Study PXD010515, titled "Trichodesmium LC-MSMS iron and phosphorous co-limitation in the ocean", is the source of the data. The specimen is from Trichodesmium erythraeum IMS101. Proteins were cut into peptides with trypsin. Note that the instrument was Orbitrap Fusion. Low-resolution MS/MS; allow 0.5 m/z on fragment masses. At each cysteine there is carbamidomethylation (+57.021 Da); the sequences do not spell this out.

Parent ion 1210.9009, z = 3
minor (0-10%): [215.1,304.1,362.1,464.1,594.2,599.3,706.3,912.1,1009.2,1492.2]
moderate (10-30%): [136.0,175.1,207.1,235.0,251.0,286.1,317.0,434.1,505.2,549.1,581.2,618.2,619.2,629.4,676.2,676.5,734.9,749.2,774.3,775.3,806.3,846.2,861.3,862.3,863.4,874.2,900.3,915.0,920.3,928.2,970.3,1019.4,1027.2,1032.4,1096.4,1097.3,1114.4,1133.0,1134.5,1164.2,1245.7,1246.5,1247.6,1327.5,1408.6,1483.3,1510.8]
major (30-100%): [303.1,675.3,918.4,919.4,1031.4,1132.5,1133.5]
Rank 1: AYLGKDDM[Oxidation]VSN[Deamidated]GYTNIFSNDYLTLGSVGISDQR (prob. 20%) / AYLGKDDM[Oxidation]VSNGYTNIFSN[Deamidated]DYLTLGSVGISDQR (prob. 10%) / AYLGKDDM[Oxidation]VSNGYTN[Deamidated]IFSNDYLTLGSVGISDQR (prob. 5%)
Too few site-determining ions to place the modification firmly.
Measured neutral mass: 3629.681 Da
Labelled peaks, taking the likeliest candidate:
918.4: y9
303.1: y2
1132.5: y11
919.4: y9 13C
675.3: y6
1031.4: y10
861.3: y8
1032.4: y10 13C
505.2: y4
1245.7: y12
235.0: b2
1246.5: y12 13C
774.3: y7
676.2: y6 13C
175.1: y1
1408.6: y13
286.1: y2-17
207.1: a2
1096.4: b10
862.3: y8 13C
618.2: y5
136.0: imm. Y
1133.0: y31^3
549.1: b10^2
1492.2: y27^2
1009.2: b9